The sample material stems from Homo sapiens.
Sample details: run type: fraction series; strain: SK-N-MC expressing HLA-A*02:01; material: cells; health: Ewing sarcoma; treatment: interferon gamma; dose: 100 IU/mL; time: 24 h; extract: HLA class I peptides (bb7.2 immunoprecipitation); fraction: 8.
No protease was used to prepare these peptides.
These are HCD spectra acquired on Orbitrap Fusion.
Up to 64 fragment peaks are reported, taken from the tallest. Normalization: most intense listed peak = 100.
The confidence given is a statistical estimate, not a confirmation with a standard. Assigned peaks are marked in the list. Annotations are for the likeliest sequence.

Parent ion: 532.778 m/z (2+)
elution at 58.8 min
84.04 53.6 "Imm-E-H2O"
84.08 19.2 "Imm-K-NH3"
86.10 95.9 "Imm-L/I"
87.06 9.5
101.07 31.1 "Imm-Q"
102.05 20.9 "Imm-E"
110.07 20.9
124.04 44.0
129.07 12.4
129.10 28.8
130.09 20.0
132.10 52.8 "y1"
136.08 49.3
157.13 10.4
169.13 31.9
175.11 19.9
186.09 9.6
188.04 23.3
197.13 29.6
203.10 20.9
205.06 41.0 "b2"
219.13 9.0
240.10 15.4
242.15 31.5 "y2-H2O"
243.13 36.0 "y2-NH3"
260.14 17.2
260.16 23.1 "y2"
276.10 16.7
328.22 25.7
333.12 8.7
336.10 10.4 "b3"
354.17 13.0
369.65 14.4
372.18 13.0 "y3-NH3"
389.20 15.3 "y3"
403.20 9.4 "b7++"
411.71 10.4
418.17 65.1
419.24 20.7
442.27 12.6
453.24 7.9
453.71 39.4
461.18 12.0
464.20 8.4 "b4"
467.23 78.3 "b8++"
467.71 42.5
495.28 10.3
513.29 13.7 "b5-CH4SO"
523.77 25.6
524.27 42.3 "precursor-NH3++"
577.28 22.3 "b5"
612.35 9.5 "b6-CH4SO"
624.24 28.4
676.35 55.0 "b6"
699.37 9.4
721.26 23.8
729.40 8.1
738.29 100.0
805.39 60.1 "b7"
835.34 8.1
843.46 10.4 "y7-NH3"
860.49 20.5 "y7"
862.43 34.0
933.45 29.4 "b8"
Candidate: GM(ox)MKLVEQL
Estimated confidence: 0.99
Mods: oxidation on M2; Calculated mass: 1063.5406 Da; Bonds covered: 7 of 8; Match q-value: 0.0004; Protein's organism: Homo sapiens; Observed mass: 1063.541 Da; Order taken from the database: G1-M2
Probable second peptide in the scan: GQM(ox)QYNPVL/2 at m/z 533.26, with b2 186.09, y3 328.22, b3 333.12, y4 442.27, b4 461.18, b5 624.24, b6 738.29, b7 835.34